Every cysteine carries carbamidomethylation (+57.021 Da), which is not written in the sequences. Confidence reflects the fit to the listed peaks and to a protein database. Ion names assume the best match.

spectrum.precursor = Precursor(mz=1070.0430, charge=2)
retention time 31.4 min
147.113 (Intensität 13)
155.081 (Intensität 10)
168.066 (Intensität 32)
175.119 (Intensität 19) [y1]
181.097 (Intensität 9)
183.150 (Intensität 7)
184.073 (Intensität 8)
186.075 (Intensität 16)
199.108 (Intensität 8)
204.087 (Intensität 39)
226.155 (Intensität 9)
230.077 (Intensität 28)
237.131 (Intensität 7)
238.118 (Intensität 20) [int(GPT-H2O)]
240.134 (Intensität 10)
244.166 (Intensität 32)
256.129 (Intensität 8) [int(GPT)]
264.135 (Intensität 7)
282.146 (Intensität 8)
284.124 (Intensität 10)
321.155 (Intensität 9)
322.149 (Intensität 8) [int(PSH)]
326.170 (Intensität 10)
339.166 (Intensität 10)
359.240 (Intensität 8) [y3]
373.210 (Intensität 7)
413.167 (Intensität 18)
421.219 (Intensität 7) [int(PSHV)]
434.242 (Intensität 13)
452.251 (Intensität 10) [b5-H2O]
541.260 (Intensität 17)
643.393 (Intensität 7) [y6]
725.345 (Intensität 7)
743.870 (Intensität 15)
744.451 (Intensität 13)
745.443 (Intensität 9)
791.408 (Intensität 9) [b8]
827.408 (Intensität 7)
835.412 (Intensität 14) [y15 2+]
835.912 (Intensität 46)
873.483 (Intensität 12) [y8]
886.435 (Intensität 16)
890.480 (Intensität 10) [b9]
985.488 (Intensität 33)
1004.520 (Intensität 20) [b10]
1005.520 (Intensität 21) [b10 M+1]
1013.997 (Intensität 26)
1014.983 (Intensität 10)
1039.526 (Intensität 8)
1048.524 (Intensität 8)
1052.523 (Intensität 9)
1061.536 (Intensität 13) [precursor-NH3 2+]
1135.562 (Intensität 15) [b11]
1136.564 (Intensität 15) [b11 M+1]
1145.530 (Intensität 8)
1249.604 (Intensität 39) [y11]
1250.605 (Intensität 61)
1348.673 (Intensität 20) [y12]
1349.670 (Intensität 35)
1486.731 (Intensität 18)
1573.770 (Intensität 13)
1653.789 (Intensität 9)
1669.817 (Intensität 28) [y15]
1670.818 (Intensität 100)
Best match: IGPTTPSHVNMMETANVLAR, probable, 90%
PTMs: none; Formula: C90H151N27O29S2; Backbone bonds with an ion: 9 of 19; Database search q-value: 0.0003; Species: Trichuris suis; Precursor neutral mass: 2138.071 Da; Residues the ladder does not order: I1-T5, P6-H8, E13-T14, A15-V17, L18-A19

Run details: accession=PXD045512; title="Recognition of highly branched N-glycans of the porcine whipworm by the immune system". Sample from Trichuris suis. Enzyme: trypsin. The experiment used Q Exactive as its mass spectrometer.